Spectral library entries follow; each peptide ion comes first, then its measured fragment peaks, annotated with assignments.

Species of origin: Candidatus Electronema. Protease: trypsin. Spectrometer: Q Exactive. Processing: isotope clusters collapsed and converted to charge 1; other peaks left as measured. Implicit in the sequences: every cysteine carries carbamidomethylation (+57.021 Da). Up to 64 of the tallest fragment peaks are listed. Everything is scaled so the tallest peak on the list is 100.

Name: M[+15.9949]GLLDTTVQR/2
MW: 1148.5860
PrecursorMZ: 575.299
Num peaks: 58
84.045 11 imm. Q-17
84.081 20
86.061 2
86.097 100 imm. L/I
87.056 4
88.073 2
98.061 2
101.071 10 imm. Q
102.055 5
110.071 10
115.087 2
118.916 2
120.081 54
129.052 2
129.065 4
129.102 25
130.086 3
136.075 35
141.066 3 b2-64
142.122 2
143.118 5
147.112 13
155.081 3
157.133 3
158.092 3 y1-17
159.091 2
169.097 2
171.112 4
173.092 3
173.128 12
175.119 24 y1
183.113 5
185.128 3
185.164 6
187.143 10
197.128 5
199.070 2
199.180 6
200.138 4
201.086 2
201.122 15
205.064 10 b2
207.112 3
213.087 2
213.159 2
215.138 5
226.118 6
233.165 3
254.149 5 b3-64
260.197 2
318.147 6 b3
472.126 2
604.338 15 y5
659.335 3
718.378 10
719.367 3 y6
779.517 3
832.446 11 y7
ID confidence: 0.95